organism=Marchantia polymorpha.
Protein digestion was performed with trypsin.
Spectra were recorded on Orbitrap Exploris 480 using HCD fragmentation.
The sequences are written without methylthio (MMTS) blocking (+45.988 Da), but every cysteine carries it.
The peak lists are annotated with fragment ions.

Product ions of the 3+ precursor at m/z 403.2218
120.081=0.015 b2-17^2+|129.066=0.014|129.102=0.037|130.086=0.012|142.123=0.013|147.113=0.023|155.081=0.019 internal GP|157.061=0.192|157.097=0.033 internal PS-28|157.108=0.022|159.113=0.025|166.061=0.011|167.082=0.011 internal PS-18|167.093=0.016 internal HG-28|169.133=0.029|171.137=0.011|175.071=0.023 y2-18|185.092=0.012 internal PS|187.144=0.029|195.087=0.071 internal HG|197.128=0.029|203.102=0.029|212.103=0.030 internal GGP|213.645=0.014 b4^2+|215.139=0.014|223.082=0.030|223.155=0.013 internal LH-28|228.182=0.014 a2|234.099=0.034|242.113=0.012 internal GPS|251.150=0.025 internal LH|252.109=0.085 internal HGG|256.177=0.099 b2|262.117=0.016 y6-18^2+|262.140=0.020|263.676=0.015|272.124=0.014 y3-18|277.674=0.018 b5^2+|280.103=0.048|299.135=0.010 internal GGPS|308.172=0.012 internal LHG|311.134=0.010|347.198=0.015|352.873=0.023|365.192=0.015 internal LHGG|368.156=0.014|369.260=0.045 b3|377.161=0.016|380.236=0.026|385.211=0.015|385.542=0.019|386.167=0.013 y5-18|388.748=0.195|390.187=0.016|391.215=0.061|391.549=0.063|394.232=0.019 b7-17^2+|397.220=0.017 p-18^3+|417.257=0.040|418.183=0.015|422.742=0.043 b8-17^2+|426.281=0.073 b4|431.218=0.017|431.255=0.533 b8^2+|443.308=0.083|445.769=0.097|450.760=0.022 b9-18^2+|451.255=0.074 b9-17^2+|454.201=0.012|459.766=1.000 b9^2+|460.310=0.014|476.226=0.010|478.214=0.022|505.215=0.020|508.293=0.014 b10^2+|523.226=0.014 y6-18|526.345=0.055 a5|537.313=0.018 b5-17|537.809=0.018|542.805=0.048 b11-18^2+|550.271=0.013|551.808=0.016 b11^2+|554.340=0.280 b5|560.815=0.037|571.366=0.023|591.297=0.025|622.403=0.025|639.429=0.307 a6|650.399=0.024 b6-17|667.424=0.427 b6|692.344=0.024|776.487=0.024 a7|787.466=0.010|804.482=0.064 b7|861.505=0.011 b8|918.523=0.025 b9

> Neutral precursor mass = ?
Evaluating 3 × (m/z − 1.00728) gives 1206.644 Da.

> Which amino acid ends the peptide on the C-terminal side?
The residue is serine (S).

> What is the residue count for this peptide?
Its length is 12 residues.

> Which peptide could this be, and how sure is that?
1) RVLGQLHGGPSS | 0.99

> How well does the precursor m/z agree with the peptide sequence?
Computed m/z 403.2229, giving -2.8 ppm error.

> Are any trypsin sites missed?
Uncut after R1; total 1.

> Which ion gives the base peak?
The annotation at m/z 459.766 is b9^2+, which stands for the first 9 residues (RVLGQLHGG), charge 2+.